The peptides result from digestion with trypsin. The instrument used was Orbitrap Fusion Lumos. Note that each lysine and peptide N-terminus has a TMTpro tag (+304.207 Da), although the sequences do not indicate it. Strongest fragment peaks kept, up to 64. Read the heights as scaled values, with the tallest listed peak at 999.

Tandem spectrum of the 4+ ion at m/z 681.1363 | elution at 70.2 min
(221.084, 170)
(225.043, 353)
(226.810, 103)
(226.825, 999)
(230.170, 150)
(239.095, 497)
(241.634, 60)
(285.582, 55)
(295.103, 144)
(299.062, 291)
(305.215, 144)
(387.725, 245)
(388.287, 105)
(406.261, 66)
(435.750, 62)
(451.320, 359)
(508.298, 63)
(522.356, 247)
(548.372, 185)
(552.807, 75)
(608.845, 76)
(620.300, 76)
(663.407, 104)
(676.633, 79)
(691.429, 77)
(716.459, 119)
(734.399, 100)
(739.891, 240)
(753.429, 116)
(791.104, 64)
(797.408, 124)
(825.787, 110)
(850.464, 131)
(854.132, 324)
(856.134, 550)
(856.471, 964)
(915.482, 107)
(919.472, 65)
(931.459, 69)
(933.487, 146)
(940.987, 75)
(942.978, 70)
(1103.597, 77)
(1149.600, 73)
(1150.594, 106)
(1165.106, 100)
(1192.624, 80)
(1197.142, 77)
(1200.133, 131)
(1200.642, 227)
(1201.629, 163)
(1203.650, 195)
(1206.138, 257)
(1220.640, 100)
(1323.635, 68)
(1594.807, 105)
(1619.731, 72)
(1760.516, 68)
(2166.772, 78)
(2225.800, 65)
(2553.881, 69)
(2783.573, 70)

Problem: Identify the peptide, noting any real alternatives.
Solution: TRPDLSEIFDDSSKAK (prob. 99%)

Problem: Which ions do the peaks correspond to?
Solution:
  451.32 y1
  522.36 y2
  387.73 b4(2+)
  739.89 b10(2+)
  305.22 intact tag
  797.41 b11(2+)
  753.43 y8(2+)
  676.63 prec-18(4+)
  1103.60 b7
  608.85 b8(2+)
  406.26 b1
  435.75 b5-17(2+)

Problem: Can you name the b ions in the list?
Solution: b1, b4, b7, b8, b10 and b11.